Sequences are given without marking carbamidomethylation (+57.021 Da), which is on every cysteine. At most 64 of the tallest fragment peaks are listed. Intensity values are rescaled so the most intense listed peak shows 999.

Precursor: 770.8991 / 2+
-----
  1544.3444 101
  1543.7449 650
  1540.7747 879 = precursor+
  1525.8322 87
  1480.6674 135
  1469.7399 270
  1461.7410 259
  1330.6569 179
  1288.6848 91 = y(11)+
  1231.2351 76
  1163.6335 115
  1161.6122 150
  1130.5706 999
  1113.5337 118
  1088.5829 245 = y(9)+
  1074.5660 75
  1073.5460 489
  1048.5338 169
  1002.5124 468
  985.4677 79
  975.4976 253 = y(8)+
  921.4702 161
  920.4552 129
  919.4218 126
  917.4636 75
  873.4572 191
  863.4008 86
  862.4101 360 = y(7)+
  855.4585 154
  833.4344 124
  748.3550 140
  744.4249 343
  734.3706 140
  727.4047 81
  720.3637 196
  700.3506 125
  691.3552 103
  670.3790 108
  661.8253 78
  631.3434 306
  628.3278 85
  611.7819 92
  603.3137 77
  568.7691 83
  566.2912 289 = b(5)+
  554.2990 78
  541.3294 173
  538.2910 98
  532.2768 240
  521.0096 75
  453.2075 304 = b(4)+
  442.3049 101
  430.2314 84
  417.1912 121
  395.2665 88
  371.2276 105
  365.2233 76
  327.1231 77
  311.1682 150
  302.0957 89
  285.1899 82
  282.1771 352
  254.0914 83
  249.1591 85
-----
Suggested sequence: DHSLLLMGEELQR (confidence 90%)
Modified residues: none
Elemental formula: C65H109N19O22S
Monoisotopic mass: 1539.7715 Da
Share of listed intensity explained: 20%
From protein: Coiled-coil domain-containing protein 27 (Ccdc27, Q3V036)
Organism: Mus musculus
Observed mass: 1539.784 Da
Residues whose order the peaks leave open: D1-H2, S3-L4, M7-R13

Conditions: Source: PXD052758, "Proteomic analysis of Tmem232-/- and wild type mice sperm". The biological source of the sample is Mus musculus. The sample: material: sperm from caudal epididymis; time: 8 weeks old; multiplexed genotypes: Tmem232 knockout and wild type. Digestion enzyme: trypsin. MS instrument: timsTOF Pro. The peak lists were processed by MaxQuant, which moves fragments of known charge to their 1+ m/z.